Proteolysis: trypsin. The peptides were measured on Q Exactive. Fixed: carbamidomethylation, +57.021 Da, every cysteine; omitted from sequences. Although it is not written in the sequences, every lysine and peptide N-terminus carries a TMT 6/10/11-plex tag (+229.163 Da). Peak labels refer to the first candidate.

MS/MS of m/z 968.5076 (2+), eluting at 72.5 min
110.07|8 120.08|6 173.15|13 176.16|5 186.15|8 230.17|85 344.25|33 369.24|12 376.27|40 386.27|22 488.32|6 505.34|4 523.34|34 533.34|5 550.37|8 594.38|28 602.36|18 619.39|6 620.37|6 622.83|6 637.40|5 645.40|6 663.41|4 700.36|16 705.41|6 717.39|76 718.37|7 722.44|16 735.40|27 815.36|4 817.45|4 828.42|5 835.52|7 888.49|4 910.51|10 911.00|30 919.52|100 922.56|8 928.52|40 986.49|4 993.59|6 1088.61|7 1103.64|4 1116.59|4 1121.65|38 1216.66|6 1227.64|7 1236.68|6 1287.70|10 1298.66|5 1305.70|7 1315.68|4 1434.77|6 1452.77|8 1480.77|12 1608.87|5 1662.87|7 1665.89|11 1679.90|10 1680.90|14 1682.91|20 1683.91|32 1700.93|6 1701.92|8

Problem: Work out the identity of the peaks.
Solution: 120.08 = immonium F, 230.17 = tag ion, 376.27 = y1, 386.27 = b1, 505.34 = a2, 523.34 = y2, 533.34 = b2, 594.38 = y3, 602.36 = b3-H3PO4, 622.83 = b10-H3PO4^2, 705.41 = y4-NH3, 717.39 = b4-H3PO4, 722.44 = y4, 815.36 = b4, 835.52 = y5, 919.52 = precursor-H3PO4^2, 922.56 = y6, 993.59 = y7, 1103.64 = y9-H2O, 1116.59 = b9-H3PO4, 1121.65 = y9, 1236.68 = y10, 1305.70 = y11-H3PO4, 1315.68 = b11-H3PO4, 1452.77 = y12-H3PO4

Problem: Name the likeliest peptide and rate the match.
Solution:
1) RFS(+79.97)DGAASIQAFK | almost certain